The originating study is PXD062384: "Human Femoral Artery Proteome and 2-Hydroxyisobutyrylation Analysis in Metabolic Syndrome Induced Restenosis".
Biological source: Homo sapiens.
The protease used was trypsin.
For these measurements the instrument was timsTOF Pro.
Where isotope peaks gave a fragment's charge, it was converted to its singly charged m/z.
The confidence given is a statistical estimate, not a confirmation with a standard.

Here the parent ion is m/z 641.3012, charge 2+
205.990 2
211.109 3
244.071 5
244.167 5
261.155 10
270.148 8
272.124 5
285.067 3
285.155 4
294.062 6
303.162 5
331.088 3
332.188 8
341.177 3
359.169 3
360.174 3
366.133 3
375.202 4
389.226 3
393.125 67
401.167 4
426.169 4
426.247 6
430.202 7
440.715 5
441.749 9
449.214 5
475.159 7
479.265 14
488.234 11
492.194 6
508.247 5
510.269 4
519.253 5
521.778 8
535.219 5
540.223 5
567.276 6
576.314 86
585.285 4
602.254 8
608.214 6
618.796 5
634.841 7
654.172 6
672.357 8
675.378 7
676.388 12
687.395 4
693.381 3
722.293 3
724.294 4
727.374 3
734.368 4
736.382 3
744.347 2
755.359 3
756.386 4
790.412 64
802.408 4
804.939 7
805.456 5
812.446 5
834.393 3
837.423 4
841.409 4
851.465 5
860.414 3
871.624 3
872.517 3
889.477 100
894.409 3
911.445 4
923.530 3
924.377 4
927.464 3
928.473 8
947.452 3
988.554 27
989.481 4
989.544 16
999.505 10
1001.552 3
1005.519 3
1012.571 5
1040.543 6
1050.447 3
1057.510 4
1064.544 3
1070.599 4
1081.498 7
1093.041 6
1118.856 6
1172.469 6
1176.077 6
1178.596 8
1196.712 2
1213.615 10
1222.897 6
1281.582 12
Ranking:
1. C[Cysteinyl]AVVDVPFGGAK - 80%
Annotated peaks: {"b2": 294.062, "y4": 332.188, "int(PFGG)": 359.169, "b3": 393.125, "y5": 479.265, "b4": 492.194, "y11-17^2": 521.778, "y6": 576.314, "y7": 675.378, "y8": 790.412, "y9": 889.477, "y10": 988.554}